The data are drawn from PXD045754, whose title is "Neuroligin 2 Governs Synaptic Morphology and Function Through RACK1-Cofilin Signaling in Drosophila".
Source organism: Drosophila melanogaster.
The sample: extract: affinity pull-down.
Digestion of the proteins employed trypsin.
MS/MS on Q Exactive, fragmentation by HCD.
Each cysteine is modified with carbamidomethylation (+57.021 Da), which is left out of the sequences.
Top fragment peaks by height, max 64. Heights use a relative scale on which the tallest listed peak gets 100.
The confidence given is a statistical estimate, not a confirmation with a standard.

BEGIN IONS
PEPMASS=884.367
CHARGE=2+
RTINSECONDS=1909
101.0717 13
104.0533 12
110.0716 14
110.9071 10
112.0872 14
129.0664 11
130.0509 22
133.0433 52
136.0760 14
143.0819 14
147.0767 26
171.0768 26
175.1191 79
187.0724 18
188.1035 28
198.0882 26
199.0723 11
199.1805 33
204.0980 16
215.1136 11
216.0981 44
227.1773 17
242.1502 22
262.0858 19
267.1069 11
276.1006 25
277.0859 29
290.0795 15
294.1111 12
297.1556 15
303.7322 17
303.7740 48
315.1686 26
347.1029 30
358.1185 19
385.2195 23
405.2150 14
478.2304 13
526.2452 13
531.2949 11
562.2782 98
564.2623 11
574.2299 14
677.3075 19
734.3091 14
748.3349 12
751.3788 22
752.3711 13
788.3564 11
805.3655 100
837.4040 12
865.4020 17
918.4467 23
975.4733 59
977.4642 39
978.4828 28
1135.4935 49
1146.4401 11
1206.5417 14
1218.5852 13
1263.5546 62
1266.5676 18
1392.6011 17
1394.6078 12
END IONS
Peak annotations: 175.1191 (y1 +R), 562.2782 (y4 +CNL), 677.3075 (y5 +D), 748.3349 (y6 +A), 805.3655 (y7 +G), 918.4467 (y8 +I), 975.4733 (y9 +G), 1135.4935 (y10 +C), 1206.5417 (y11 +A), 1263.5546 (y12 +G), 1392.6011 (y13 +E), 216.0981 (b2 +NT), 385.2195 (y3-17), 198.0882 (b2-18), 199.0723 (b2-17), 358.1185 (b3-18), 188.1035 (a2), 101.0717 (GA-28 internal), 129.0664 (GA internal), 187.0724 (EG internal), 242.1502 (IGA internal), 262.0858 (TC internal), 290.0795 (CE internal), 347.1029 (CEG internal), 112.0872 (immonium R-17), 133.0433 (immonium C(cam))
Leading candidate: NTCEGACGIGADCNLR [almost certain, 99%]
PTMs: only the fixed ones; Calculated monoisotopic mass: 1766.7134 Da; Intensity explained: 56%; Backbone bonds with an ion: 12 of 15; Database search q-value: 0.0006; Taxon: Drosophila melanogaster; Precursor neutral mass: 1766.719 Da; Order not shown by the fragments: N1-T2, C13-L15